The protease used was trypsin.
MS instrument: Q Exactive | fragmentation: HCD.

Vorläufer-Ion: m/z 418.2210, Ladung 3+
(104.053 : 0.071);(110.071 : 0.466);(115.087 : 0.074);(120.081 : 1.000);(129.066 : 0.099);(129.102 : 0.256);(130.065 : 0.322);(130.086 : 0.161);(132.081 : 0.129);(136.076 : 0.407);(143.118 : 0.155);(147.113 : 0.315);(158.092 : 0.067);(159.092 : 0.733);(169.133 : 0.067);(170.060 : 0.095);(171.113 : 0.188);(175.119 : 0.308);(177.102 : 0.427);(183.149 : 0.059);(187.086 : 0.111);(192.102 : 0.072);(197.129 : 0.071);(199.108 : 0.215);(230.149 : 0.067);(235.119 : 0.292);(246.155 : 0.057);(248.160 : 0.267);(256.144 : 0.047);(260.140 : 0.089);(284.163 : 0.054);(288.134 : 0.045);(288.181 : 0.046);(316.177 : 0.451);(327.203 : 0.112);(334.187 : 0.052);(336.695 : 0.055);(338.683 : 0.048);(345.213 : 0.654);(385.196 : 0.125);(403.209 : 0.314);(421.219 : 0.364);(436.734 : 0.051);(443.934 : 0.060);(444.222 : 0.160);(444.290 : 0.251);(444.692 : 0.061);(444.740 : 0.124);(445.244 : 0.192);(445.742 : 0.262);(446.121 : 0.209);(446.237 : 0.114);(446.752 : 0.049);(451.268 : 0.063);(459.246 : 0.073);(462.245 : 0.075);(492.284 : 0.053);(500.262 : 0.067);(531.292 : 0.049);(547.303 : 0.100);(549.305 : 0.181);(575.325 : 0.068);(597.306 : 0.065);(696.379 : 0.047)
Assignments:
  110.071 imm H
  120.081 imm F
  129.102 y1-H2O
  130.086 y1-NH3
  147.113 y1
  159.092 imm W
  169.133 internal-PV-CO
  171.113 internal-PT-CO
  197.129 internal-PV
  199.108 internal-PT
  230.149 y2-H2O
  235.119 b2
  248.160 y2
  316.177 b3-H2O
  327.203 y3-H2O
  334.187 b3
  345.213 y3
  403.209 b4-H2O
  421.219 b4
  492.284 y4
  500.262 b5-H2O
  531.292 y5-H2O
  549.305 y5
Proposed sequence: HPVSPWGFPTK 99%
Modifications: none
Molecular formula: C61H85N15O14
Calculated mass: 1251.6400 Da
Bonds covered: 8 of 10